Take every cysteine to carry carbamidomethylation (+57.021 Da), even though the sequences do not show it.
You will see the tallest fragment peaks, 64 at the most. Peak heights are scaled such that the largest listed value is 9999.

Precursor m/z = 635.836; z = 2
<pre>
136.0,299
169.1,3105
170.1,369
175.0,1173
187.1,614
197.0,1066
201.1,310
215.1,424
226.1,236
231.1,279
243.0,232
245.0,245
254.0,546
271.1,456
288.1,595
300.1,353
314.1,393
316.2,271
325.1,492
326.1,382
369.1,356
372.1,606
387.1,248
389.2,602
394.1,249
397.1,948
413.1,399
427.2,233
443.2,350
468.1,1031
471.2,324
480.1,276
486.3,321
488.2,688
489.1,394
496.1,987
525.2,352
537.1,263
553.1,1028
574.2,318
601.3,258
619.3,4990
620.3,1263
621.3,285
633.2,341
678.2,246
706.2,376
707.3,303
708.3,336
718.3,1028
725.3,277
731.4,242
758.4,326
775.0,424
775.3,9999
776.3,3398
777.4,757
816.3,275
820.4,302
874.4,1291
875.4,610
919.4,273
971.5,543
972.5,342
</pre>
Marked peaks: y7 = 775.3; y5 = 619.3; y7 M+1 = 776.3; b2 = 169.1; y8 = 874.4; y5 M+1 = 620.3; y1 = 175.0; a5 = 468.1; b6 = 553.1; y6 = 718.3; b5 = 496.1; b4 = 397.1; y4 = 488.2; y8 M+1 = 875.4; y3-17 = 372.1; y3 = 389.2; y2 = 288.1; y9 = 971.5; y2-17 = 271.1; a4 = 369.1; b3 = 300.1; a6 = 525.2; y9 M+1 = 972.5; y7-17 = 758.4; y4-17 = 471.2; y5-18 = 601.3
Peptide call: [Gln->pyro-Glu]-QGMPVGVMVTLR (confidence 99%)
Mods: cyclisation to pyroglutamate on the N-terminus
Elemental formula: C55H95N15O15S2
Calculated monoisotopic mass: 1269.6573 Da
Intensity explained: 73%
Bonds covered: 10 of 11
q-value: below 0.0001
Protein's organism: Trichodesmium erythraeum
Neutral mass: 1269.657 Da
Order not fixed by the main ion series: Q1-G2

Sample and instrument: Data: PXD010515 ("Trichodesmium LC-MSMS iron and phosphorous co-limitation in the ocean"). The sample is from Trichodesmium erythraeum IMS101. Sample conditions: strain: IMS101. Proteins were cut into peptides with trypsin. Instrument for these spectra: Orbitrap Fusion. Fragment tolerance: 0.5 m/z.